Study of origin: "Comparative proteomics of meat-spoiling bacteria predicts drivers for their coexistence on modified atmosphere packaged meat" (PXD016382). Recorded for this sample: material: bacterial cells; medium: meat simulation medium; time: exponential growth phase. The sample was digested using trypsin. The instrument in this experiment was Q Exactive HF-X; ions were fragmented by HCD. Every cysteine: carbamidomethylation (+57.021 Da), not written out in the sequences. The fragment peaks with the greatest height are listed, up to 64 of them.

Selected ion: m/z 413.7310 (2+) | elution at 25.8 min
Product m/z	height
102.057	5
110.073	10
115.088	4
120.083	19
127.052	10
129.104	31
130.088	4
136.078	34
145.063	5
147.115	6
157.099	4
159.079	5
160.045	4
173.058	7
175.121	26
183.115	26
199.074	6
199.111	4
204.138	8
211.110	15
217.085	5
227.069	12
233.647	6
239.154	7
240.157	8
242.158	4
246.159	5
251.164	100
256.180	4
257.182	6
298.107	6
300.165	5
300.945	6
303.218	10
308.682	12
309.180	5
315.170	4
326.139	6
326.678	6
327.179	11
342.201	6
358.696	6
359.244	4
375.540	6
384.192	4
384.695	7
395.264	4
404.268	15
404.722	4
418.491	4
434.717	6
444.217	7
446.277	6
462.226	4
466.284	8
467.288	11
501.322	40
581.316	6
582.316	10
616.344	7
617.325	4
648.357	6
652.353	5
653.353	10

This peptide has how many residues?
Residue count: 7.

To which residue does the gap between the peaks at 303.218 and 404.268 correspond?
Measured gap 101.050 versus residue mass 101.048: a match to threonine (T).

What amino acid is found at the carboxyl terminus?
That is arginine (R).

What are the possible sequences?
  [Gln->pyro-Glu]-QVDPTKR (99%)

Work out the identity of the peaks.
| m/z | ion |
|---|---|
| 175.12 | y1 |
| 183.12 | a2 |
| 211.11 | b2 |
| 242.16 | y4-18^2+ |
| 251.16 | y4^2+ |
| 300.17 | y5-17^2+ |
| 303.22 | y2 |
| 308.68 | y5^2+ |
| 326.14 | b3 |
| 404.27 | y3 |
| 404.72 | precursor-18^2+ |
| 501.32 | y4 |
| 616.34 | y5 |

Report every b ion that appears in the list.
b2 and b3.

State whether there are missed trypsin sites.
1, C-terminal to K6.